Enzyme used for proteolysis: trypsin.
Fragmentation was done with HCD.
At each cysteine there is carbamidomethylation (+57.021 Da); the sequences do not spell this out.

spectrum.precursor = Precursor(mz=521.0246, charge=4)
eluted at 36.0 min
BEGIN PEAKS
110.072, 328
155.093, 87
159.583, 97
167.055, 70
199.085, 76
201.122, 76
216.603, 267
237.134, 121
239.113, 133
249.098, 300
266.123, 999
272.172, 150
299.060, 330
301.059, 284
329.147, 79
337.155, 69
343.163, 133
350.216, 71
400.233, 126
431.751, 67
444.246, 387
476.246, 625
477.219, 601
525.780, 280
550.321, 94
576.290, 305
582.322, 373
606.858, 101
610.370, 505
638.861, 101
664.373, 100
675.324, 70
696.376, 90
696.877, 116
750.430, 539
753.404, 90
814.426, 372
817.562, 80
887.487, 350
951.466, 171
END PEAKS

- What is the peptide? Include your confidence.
  HQPNVNDLLVHGM[Oxidation]PLQPR, probability 99%

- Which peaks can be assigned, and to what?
  b2 266.123 | y8(2+) 476.246 | b4 477.219 | y7-CH4SO 750.430 | y5 610.370 | y8-CH4SO(2+) 444.246 | y10(2+) 582.322 | y7 814.426 | y8-CH4SO 887.487 | H immonium 110.072 | b5 576.290 | b2-NH3 249.098 | y9(2+) 525.780 | y8 951.466 | y2 272.172 | b4(2+) 239.113 | internal NDL 343.163 | y3 400.233 | internal VH 237.134 | y12(2+) M+1 696.877 | y11(2+) 638.861 | y10-CH4SO(2+) 550.321 | y12(2+) 696.376 | y13(2+) 753.404 | internal VND 329.147 | internal LVH 350.216 | b6-NH3(2+) 337.155

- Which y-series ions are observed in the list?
  y2, y3, y5, y7, y8, y9, y10, y11, y12 and y13.

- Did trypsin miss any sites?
  Zero missed sites.

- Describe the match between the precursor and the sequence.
  The theoretical value, m/z 521.0232, yields a relative error of +2.7 ppm.